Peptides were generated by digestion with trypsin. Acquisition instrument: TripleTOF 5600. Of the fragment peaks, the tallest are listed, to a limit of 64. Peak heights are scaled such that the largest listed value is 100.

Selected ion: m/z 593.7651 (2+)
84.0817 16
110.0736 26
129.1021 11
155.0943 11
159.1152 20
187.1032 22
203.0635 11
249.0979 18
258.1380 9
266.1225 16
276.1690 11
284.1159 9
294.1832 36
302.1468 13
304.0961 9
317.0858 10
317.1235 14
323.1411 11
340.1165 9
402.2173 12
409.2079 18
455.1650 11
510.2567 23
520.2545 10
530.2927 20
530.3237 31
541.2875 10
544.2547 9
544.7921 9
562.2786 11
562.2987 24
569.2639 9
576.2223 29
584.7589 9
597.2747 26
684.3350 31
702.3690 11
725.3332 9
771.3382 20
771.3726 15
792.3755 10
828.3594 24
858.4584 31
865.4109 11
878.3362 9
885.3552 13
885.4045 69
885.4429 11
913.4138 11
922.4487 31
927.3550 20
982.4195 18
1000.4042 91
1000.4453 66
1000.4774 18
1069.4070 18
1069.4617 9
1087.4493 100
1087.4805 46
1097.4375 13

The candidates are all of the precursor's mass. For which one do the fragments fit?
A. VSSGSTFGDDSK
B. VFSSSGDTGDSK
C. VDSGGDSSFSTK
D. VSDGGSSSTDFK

Choice D, VSDGGSSSTDFK.

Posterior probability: 0.99
Peak labels: 84.0817 is K-NH3 immonium, 129.1021 is y1-H2O, 159.1152 is a2, 276.1690 is y2-H2O, 294.1832 is y2, 409.2079 is y3, 510.2567 is y4, 584.7589 is precursor-H2O^2, 771.3382 is y7, 828.3594 is y8, 885.4045 is y9, 982.4195 is y10-H2O, 1000.4042 is y10, 1069.4617 is y11-H2O, 1087.4493 is y11